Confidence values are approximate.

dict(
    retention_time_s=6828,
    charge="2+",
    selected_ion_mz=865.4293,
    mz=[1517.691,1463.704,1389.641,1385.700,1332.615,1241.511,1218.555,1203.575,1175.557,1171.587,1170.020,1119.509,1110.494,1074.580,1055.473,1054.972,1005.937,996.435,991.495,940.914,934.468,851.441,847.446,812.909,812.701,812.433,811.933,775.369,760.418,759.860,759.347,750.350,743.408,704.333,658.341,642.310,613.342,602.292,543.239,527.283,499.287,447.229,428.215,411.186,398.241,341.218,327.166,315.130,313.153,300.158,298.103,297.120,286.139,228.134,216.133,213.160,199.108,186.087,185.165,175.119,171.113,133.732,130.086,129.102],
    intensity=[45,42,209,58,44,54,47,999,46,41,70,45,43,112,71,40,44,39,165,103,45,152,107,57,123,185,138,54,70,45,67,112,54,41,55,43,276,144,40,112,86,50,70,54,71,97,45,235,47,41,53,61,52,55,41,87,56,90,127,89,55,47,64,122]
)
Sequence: LVQGEPDGSSFPNGGIR [99%]
Chemical formula: C74H116N22O26
Matched intensity: 58%
Bond coverage: 10 of 16
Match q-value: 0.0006
Peptide ends: one end was not made by the enzyme
Fragment ions: 171.113 is int GI; 175.119 is y_1; 185.165 is a_2; 186.087 is int QG; 213.160 is b_2; 228.134 is int VQ; 297.120 is int QGE-H2O; 315.130 is int QGE; 341.218 is b_3; 398.241 is b_4; 499.287 is a_5; 527.283 is b_5; 602.292 is y_12^2+; 613.342 is y_6; 750.350 is y_15-H2O^2+; 759.347 is y_15^2+; 759.860 is y_15^2+ isotope; 760.418 is y_7; 847.446 is y_8; 934.468 is y_9; 991.495 is y_10; 1203.575 is y_12; 1332.615 is y_13; 1389.641 is y_14; 1517.691 is y_15

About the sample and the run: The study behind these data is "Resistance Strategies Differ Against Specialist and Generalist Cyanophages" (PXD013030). Sample details: organism: Synechococcus; treatment: cyanophage infection. Enzymatic digestion was performed using trypsin. The spectra come from Q Exactive, and fragmentation was by HCD.